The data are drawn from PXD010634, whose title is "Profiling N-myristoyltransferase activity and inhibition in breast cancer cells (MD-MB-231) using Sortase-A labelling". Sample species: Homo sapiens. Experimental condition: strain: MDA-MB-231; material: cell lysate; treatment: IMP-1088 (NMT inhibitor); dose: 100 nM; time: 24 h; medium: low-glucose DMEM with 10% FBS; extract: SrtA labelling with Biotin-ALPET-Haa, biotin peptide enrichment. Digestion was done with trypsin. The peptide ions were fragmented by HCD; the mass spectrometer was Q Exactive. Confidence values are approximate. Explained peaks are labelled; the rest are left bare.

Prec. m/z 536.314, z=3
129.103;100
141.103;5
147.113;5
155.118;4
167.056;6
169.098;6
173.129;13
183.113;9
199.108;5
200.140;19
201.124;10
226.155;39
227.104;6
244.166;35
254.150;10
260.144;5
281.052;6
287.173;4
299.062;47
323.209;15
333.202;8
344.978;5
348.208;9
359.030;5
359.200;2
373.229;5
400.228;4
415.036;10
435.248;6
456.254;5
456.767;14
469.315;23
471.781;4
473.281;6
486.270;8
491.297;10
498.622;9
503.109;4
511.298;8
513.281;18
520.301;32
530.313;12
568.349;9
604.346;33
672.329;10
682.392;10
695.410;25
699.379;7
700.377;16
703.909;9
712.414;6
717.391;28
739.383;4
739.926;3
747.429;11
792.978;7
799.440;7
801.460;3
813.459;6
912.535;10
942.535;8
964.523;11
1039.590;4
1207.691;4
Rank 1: no reliable match
Observed mass: 1605.920 Da